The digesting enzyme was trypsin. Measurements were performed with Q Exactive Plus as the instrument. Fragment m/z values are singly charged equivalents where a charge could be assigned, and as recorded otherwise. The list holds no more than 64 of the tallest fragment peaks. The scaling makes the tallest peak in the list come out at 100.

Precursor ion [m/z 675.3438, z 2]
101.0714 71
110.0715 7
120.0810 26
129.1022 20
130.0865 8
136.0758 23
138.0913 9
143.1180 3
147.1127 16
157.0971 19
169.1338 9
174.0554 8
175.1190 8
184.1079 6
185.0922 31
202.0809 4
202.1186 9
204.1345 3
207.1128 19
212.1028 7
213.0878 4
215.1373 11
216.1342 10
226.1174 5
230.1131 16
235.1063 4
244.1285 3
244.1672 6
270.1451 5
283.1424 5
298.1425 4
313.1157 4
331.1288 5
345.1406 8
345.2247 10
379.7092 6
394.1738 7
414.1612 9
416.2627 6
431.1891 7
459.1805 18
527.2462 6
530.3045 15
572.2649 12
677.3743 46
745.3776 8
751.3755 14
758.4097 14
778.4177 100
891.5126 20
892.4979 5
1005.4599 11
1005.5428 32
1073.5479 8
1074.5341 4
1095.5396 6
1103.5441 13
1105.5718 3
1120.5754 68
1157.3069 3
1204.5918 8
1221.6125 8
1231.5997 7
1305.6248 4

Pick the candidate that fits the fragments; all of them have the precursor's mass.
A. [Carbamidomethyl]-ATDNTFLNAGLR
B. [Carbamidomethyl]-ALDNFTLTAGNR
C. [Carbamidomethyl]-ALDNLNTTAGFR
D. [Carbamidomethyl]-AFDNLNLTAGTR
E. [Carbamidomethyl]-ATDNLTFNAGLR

Chosen: E ([Carbamidomethyl]-ATDNLTFNAGLR). The b and y ions that match come to 12 for A, 2 for B, 2 for C, 3 for D and 15 for E.

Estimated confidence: 85%
Identified fragments: 175.1190: y1, 345.2247: y3, 416.2627: y4, 530.3045: y5, 677.3743: y6, 778.4177: y7, 891.5126: y8, 1005.5428: y9, 1120.5754: y10, 1221.6125: y11, 230.1131: b2, 345.1406: b3, 459.1805: b4, 572.2649: b5, 1005.4599: b9, 1103.5441: y10-17, 1204.5918: y11-17, 212.1028: b2-18, 101.0714: a1, 202.1186: a2, 431.1891: a4, 215.1373: LT internal, 120.0810: imm. F